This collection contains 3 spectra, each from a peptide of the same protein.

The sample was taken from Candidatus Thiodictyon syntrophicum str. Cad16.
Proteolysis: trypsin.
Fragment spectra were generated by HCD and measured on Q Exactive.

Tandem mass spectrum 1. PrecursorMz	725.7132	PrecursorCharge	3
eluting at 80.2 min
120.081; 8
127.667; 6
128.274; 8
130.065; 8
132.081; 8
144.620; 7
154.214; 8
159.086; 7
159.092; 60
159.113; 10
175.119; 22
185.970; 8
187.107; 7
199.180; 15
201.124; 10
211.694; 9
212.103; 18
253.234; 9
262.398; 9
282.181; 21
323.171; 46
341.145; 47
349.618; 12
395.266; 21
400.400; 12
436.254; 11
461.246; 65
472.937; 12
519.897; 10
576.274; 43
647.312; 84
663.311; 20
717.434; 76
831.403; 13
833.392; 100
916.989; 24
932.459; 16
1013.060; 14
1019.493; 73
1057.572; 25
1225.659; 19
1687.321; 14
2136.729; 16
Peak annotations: 175.119 -> y1, 461.246 -> y4, 576.274 -> y5, 647.312 -> y6, 833.392 -> y7, 932.459 -> y8, 1019.493 -> y9, 395.266 -> b4, 717.434 -> b7, 1057.572 -> b10, 1225.659 -> b12-H2O, 159.113 -> VS-CO internal, 187.107 -> VS internal, 212.103 -> PN internal, 282.181 -> PLA internal, 323.171 -> PPQ internal, 341.145 -> PNE internal, 663.311 -> PPQPNE internal, 159.092 -> Imm-W
Suggested sequence: LPLAPPQPNEVSVWADSAQR [0.98]

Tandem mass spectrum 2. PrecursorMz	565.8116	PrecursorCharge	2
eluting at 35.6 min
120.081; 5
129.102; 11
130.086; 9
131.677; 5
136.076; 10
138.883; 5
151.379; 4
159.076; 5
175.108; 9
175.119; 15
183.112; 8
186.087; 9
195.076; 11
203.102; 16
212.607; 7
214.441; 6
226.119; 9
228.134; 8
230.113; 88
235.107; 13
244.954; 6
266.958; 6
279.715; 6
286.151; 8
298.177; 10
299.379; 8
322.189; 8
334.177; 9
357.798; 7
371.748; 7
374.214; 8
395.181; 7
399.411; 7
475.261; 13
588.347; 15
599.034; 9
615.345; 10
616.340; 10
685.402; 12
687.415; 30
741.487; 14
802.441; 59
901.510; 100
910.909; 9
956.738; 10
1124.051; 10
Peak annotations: 175.119 -> y1, 374.214 -> y3, 475.261 -> y4, 588.347 -> y5, 687.415 -> y6, 802.441 -> y7, 901.510 -> y8, 230.113 -> b2, 286.151 -> y2-NH3, 228.134 -> QV internal
Suggested sequence: TQVDVLTAQR [0.99]

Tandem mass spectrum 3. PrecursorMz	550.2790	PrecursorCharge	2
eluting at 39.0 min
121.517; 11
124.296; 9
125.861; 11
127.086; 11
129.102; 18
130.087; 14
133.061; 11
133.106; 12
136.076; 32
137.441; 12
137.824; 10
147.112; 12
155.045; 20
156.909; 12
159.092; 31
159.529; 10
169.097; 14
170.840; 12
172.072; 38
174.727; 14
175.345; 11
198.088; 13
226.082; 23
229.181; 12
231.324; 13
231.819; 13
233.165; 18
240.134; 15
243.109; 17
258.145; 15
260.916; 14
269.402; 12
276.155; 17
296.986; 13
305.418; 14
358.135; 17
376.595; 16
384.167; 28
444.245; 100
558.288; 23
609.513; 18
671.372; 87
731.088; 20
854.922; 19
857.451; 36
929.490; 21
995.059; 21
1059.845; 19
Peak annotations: 147.112 -> y1, 276.155 -> y2, 444.245 -> y4, 558.288 -> y5, 671.372 -> y6, 857.451 -> y7, 172.072 -> b2, 243.109 -> b3, 129.102 -> y1-H2O, 130.087 -> y1-NH3, 258.145 -> y2-H2O, 155.045 -> b2-NH3, 226.082 -> b3-NH3, 169.097 -> PA internal, 159.092 -> Imm-W
Suggested sequence: GNAWLNPAEK [0.99]

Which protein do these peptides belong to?
Type I secretion protein TolC (THSYN_21580, A0A2K8UCQ1).

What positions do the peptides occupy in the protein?
LPLAPPQPNEVSVWADSAQR (238-257), TQVDVLTAQR (395-404), GNAWLNPAEK (442-451).

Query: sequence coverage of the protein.
The peptides cover 40 of the 457 residues, i.e. 9%.